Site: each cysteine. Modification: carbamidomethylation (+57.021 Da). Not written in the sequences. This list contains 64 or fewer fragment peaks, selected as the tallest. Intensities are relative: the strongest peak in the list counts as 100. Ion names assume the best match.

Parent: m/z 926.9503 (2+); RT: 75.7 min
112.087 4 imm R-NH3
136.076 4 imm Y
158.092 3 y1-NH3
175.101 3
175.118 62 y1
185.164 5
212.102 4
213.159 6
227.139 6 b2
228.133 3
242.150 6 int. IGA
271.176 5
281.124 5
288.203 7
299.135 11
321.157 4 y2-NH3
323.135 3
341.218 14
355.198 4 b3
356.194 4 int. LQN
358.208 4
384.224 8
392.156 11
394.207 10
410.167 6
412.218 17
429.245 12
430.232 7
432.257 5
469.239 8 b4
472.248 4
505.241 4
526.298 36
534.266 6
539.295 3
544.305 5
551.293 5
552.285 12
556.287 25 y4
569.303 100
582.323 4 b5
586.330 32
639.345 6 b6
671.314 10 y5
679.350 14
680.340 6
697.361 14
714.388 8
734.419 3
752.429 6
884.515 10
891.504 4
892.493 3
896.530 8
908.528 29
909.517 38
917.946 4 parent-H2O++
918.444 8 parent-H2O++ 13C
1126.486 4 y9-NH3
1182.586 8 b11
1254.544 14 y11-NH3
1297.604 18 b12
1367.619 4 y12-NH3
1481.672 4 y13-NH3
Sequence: (ac)-ALQNIGASNRDDAFYR, probability 99%
Formula: C79H121N25O27
Calculated mass: 1851.8864 Da
Precursor error: -0.2 ppm
Matched intensity: 30%
Cleavages seen: 8 of 15
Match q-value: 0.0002
Precursor neutral mass: 1851.886 Da

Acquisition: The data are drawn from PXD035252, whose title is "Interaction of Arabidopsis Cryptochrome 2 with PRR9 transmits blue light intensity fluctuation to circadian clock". The sample originates from Arabidopsis thaliana. The sample: genotype: PRR9:PRR9-GFP transgenic; material: seedlings; treatment: blue light 40 µmol m-2 s-1; time: 5 h blue light from ZT0 (ZT5); medium: MS medium with 3% sucrose; extract: GFP-Trap immunoprecipitation of PRR9-GFP, on-bead trypsin digest. Proteolytic enzyme: trypsin. MS/MS on Orbitrap Fusion Lumos, fragmentation by HCD.